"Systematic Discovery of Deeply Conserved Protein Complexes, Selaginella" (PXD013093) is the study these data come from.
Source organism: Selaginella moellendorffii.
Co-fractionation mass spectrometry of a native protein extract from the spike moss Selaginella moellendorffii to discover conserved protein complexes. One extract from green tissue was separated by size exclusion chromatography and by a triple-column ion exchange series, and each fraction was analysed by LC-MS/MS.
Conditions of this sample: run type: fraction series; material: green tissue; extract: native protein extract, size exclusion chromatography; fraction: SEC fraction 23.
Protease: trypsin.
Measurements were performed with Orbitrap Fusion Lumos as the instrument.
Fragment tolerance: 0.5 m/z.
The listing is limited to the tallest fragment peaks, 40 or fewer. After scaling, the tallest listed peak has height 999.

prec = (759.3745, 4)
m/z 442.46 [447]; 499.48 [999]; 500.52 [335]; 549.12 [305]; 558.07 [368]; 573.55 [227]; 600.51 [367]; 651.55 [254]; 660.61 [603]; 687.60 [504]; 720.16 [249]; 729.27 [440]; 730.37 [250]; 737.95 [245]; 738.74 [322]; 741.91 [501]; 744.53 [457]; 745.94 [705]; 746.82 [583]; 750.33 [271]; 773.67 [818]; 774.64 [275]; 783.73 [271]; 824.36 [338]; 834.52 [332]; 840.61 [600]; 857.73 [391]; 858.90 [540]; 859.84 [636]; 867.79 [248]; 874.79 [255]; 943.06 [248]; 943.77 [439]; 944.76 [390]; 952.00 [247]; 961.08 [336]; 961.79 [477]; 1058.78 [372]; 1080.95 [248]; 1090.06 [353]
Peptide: AVSSHGTIM[Oxidation]TLSSWATSSVEEVASTGPGIR [90%]
Calculated mass: 3033.4713 Da | Explained intensity: 34% | Bond coverage: 10 of 29 | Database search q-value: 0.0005 | From protein: (S)-2-hydroxy-acid oxidase (SELMODRAFT_266585, D8QNN2) | Taxon: Selaginella moellendorffii
Fragment annotation:
m/z 442.46 [447] "y(4)+"; 499.48 [999] "y(5)+"; 500.52 [335] "y(5)+ isotope"; 549.12 [305] "?"; 558.07 [368] "b(11)++"; 573.55 [227] "?"; 600.51 [367] "y(6)+"; 651.55 [254] "y(13)++"; 660.61 [603] "?"; 687.60 [504] "y(7)+"; 720.16 [249] "?"; 729.27 [440] "?"; 730.37 [250] "?"; 737.95 [245] "b(14)++"; 738.74 [322] "?"; 741.91 [501] "?"; 744.53 [457] "?"; 745.94 [705] "?"; 746.82 [583] "?"; 750.33 [271] "?"; 773.67 [818] "b(15)++"; 774.64 [275] "?"; 783.73 [271] "?"; 824.36 [338] "b(16)++"; 834.52 [332] "?"; 840.61 [600] "?"; 857.73 [391] "y(9)+"; 858.90 [540] "?"; 859.84 [636] "?"; 867.79 [248] "b(17)++"; 874.79 [255] "?"; 943.06 [248] "?"; 943.77 [439] "?"; 944.76 [390] "?"; 952.00 [247] "?"; 961.08 [336] "?"; 961.79 [477] "?"; 1058.78 [372] "?"; 1080.95 [248] "b(21)-H2O++"; 1090.06 [353] "?"